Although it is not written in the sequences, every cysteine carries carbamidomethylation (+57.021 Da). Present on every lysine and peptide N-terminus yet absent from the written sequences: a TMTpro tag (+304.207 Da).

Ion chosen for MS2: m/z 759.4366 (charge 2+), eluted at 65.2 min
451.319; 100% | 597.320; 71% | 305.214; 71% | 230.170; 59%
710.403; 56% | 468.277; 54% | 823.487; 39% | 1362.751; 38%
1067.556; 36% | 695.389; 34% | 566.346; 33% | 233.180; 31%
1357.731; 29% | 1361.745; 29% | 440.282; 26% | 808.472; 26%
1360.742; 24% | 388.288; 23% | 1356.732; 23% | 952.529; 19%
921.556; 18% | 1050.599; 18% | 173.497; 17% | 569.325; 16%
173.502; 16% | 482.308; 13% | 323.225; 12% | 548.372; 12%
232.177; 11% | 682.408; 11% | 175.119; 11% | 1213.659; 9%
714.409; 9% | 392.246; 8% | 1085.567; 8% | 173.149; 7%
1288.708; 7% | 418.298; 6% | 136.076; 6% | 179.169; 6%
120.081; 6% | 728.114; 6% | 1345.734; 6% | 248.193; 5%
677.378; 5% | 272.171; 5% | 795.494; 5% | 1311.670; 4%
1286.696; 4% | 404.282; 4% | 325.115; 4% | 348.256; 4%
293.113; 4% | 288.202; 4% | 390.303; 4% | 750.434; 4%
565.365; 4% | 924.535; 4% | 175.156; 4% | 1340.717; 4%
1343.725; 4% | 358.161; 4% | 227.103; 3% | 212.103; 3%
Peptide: YELLEDK [low, 50%]; YELIEDK [low, 50%]
What each peak is (best match):
* 136.076 = immonium Y
* 305.214 = whole tag
* 358.161 = LED internal
* 440.282 = a1
* 451.319 = y1
* 468.277 = b1
* 566.346 = y2
* 569.325 = a2
* 597.320 = b2
* 677.378 = y3-H2O
* 682.408 = a3
* 695.389 = y3
* 710.403 = b3
* 750.434 = precursor-H2O^2
* 795.494 = a4
* 808.472 = y4
* 823.487 = b4
* 921.556 = y5
* 924.535 = a5
* 952.529 = b5
* 1050.599 = y6
* 1067.556 = b6

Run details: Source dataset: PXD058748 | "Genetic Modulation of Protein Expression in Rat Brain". The biological material was derived from Rattus norvegicus. Sample conditions: material: whole brain. The proteins had been digested by trypsin. The spectra come from Orbitrap Fusion, and fragmentation was by HCD.